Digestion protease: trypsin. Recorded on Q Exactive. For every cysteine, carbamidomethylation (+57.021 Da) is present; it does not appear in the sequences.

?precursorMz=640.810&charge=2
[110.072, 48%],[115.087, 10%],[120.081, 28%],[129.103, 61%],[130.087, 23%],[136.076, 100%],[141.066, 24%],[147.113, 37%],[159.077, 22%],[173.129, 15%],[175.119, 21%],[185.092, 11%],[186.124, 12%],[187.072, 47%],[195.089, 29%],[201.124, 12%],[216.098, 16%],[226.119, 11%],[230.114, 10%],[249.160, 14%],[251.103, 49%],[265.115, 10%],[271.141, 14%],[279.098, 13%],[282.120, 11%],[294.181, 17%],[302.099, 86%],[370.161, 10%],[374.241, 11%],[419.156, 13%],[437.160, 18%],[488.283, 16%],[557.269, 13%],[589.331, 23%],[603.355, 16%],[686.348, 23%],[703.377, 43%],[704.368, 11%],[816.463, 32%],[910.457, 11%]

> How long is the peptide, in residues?
11 amino acid residues.

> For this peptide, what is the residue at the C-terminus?
K, that is, lysine.

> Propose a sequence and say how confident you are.
1. ADDYLNTNNLK	99%

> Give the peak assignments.
129.103 → y1-H2O
130.087 → y1-NH3
136.076 → Y immonium
147.113 → y1
159.077 → a2
187.072 → b2
216.098 → int(NT)
251.103 → int(DY-CO)
279.098 → int(DY)
302.099 → b3
374.241 → y3
488.283 → y4
589.331 → y5
686.348 → y6-NH3
703.377 → y6
816.463 → y7

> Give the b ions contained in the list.
b2 and b3.

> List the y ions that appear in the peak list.
y1, y3, y4, y5, y6 and y7.

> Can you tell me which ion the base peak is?
The ion Y immonium accounts for m/z 136.076: the immonium ion of tyrosine.

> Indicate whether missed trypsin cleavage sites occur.
Count: 0.